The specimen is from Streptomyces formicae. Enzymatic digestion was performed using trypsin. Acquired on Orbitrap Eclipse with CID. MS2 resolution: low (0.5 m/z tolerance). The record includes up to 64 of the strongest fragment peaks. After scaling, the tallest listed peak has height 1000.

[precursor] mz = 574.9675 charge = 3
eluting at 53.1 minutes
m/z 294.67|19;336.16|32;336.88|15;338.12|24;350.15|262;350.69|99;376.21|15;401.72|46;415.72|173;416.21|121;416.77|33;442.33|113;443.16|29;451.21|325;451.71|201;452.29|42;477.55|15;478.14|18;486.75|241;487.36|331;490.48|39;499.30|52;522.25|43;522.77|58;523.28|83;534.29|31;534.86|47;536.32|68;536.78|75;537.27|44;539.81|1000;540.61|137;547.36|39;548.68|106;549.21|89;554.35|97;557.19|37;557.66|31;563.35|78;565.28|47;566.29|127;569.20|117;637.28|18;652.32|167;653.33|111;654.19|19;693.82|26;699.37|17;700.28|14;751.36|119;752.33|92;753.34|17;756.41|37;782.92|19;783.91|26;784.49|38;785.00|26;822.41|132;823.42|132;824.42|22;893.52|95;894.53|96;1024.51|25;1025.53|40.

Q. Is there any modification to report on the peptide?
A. Yes - a TMTpro tag on the N-terminus.

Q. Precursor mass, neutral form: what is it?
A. 1721.881 Da. Working: subtract the proton mass 1.00728 from the m/z, then multiply by 3.

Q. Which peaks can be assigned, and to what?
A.
mz,ion
338.12,y2
350.15,b3++
415.72,b4++
442.33,b1
443.16,b1 13C
451.21,y3
451.71,b5++
486.75,b6++
536.32,b7++
547.36,y4-H2O
565.28,y4
569.20,parent-H2O+++
652.32,y5
699.37,b3
751.36,y6
822.41,y7
893.52,y8
1024.51,y9

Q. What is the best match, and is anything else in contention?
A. (+304.21)-HEQMAAVSNIYR
Match probability: 0.99

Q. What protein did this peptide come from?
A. HTH-type transcriptional regulator ywaE (KY5_2593c, A0A291Q7B4), residues 25 to 36.

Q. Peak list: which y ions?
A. y2, y3, y4, y5, y6, y7, y8 and y9.

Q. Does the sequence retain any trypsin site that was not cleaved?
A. Zero.

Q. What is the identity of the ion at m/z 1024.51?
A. Identity of m/z 1024.51: y9 - the last 9 residues (MAAVSNIYR), charge 1+.